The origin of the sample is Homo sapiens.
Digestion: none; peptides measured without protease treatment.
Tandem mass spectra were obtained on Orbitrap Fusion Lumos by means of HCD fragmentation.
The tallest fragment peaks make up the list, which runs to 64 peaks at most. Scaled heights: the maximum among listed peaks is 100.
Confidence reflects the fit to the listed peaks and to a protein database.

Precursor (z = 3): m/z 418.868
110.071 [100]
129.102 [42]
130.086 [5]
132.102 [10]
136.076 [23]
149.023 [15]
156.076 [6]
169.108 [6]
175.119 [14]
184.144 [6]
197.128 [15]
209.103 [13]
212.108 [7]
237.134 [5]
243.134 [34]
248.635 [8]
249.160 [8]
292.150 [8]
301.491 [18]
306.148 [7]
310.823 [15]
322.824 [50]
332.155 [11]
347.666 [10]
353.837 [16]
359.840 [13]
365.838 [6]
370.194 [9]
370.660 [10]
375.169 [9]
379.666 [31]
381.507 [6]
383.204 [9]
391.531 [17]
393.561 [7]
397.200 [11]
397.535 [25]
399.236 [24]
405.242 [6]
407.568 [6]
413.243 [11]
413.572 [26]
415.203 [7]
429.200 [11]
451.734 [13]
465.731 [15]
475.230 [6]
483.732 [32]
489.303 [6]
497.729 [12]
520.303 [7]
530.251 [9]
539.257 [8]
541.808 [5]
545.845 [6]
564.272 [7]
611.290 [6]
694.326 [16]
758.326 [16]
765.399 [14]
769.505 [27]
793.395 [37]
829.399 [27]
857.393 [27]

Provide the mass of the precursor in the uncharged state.
A neutral mass of 1253.582 Da follows from (m/z − 1.00728) × 3.

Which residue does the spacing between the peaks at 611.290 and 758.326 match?
The gap amounts to 147.036; the matching residue is methionine (M) with oxidation at residue mass 147.035.

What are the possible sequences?
HRETSM(+15.99)VHEL (99%)

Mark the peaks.
110.071 -> H immonium; 793.395 -> b7-CH4SO; 243.134 -> y2-H2O; 379.666 -> b6++; 857.393 -> b7; 829.399 -> a7; 397.535 -> parent-CH4SO+++; 758.326 -> b6; 694.326 -> b6-CH4SO; 497.729 -> b8++; 429.200 -> b7++; 132.102 -> y1; 370.660 -> b6-H2O++; 306.148 -> b5++; 212.108 -> b3++; 611.290 -> b5

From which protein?
Protein transport protein Sec61 subunit alpha isoform 1 (SEC61A1, P61619), residues 404 to 413.

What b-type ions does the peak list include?
b3, b5, b6, b7 and b8.

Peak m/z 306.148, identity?
m/z 306.148 represents b5++, namely the first 5 residues (HRETS), charge 2+.